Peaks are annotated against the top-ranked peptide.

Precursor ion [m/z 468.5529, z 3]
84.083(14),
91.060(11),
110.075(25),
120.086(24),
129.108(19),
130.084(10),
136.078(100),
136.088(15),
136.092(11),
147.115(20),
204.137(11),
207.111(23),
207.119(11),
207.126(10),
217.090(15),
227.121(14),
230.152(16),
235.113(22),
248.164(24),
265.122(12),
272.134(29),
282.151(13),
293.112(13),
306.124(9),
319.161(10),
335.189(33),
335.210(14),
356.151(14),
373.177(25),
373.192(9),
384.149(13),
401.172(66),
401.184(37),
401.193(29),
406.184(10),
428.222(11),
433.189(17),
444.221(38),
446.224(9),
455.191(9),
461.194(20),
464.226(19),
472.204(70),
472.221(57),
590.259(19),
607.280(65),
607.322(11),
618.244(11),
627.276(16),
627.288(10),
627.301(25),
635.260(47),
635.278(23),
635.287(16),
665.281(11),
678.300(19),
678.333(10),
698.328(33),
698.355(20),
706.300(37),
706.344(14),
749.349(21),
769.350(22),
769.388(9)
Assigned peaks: 136.078 is immonium Y, 401.172 is b3, 607.280 is a5, 472.221 is b4, 444.221 is a4, 335.189 is y3, 698.328 is y6, 272.134 is b2, 627.301 is y5, 373.177 is a3, 248.164 is y2, 635.278 is b5, 147.115 is y1, 464.226 is y4, 230.152 is y2-H2O, 384.149 is b3-NH3, 618.244 is b5-NH3, 130.084 is y1-NH3, 455.191 is b4-NH3, 769.388 is y7, 446.224 is y4-H2O
Best match: RDEAYAAYESTK
ID confidence: 99%
Modifications: none
Precursor error: +0.3 ppm
Cleavages seen: 10 of 11
From protein: 36 kDa antigen (HP_1488, P94851)
Organism: Helicobacter pylori
Neutral mass: 1402.637 Da
Order not fixed by the main ion series: R1-D2

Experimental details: Experimental condition: organism: Helicobacter pylori. The protein sample was treated with trypsin for digestion.